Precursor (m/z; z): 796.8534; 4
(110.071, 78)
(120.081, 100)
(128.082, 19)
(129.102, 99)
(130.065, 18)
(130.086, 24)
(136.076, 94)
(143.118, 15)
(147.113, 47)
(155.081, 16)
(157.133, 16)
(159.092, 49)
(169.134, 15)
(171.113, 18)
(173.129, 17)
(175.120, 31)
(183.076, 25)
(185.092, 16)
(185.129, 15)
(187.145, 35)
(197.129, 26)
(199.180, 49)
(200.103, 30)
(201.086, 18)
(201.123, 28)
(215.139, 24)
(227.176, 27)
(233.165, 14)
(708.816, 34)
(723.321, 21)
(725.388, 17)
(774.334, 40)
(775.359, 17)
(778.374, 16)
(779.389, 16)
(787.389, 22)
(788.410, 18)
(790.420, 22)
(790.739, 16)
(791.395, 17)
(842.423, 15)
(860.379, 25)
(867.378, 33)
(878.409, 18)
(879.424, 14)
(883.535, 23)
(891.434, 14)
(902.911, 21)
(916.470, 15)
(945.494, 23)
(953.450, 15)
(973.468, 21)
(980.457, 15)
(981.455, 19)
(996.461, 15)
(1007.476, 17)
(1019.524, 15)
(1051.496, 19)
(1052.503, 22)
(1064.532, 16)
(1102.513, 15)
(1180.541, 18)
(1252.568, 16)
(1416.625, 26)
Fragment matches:
m/z 110.071: Imm-H
m/z 120.081: Imm-F
m/z 129.102: y1-H2O
m/z 130.086: y1-NH3
m/z 136.076: Imm-Y
m/z 147.113: y1
m/z 159.092: Imm-W
m/z 183.076: b2-NH3
m/z 200.103: b2
m/z 201.086: int. AE
m/z 708.816: y12++
m/z 723.321: y6
m/z 774.334: y13++
m/z 860.379: y7
m/z 867.378: y14++
m/z 973.468: y8
m/z 980.457: b8
m/z 1051.496: b9
m/z 1052.503: b9 iso1
m/z 1102.513: y9
m/z 1180.541: b10
m/z 1416.625: y12
Top hit: AQQFYRDAAEAEAWMGEQELHMMGQEK
Reliability: very strong
PTMs: none
Molecular formula: C136H202N38O45S3
Precursor error: -0.1 ppm
Intensity explained: 51%
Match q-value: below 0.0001
Order not fixed by the main ion series: A1-Q2, Q3-A8, A11-A13, G16-Q18, M22-E26

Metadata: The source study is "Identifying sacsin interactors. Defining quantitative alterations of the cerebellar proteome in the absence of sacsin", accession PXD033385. Species listed for the study: Homo sapiens and Mus musculus. Peptides were produced with trypsin as the protease. Frag. method: HCD.